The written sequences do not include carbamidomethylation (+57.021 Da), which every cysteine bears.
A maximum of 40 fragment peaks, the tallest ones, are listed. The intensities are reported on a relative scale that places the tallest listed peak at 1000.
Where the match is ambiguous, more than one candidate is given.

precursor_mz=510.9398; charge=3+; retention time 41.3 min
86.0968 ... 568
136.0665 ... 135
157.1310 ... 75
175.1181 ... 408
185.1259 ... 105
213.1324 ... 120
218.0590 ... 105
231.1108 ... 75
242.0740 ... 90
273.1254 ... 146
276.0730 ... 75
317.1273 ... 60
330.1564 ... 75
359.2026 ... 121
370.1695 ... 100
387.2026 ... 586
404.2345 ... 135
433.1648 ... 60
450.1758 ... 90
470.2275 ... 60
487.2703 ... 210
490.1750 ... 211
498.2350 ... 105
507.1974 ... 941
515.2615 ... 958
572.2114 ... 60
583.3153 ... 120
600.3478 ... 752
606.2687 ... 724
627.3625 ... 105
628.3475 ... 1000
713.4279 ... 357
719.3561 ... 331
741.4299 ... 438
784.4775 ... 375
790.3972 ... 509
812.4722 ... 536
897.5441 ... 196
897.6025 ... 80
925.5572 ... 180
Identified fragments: 86.0968 = immonium L/I, 157.1310 = LA-CO internal, 175.1181 = y1, 185.1259 = LA internal, 218.0590 = GC internal, 273.1254 = y2-NH3, 317.1273 = VGC internal, 359.2026 = a3, 370.1695 = b3-NH3, 387.2026 = b3, 450.1758 = y3, 487.2703 = a4, 490.1750 = y4-NH3, 498.2350 = b4-NH3, 507.1974 = y4, 515.2615 = b4, 600.3478 = a5, 606.2687 = y5, 628.3475 = b5, 713.4279 = a6, 719.3561 = y6, 741.4299 = b6, 784.4775 = a7, 790.3972 = y7, 812.4722 = b7, 925.5572 = b8
Best match: RTEQILALVGCDR, 99%
Modified residues: only the fixed ones
Chemical formula: C63H111N21O21S
Theoretical neutral mass: 1529.7984 Da
Precursor error: -0.5 ppm
Explained intensity: 88%
Bonds covered: 9 of 12
Precursor neutral mass: 1529.798 Da
Order not shown by the fragments: R1-E3, C11-D12

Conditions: Digestion of the proteins employed trypsin.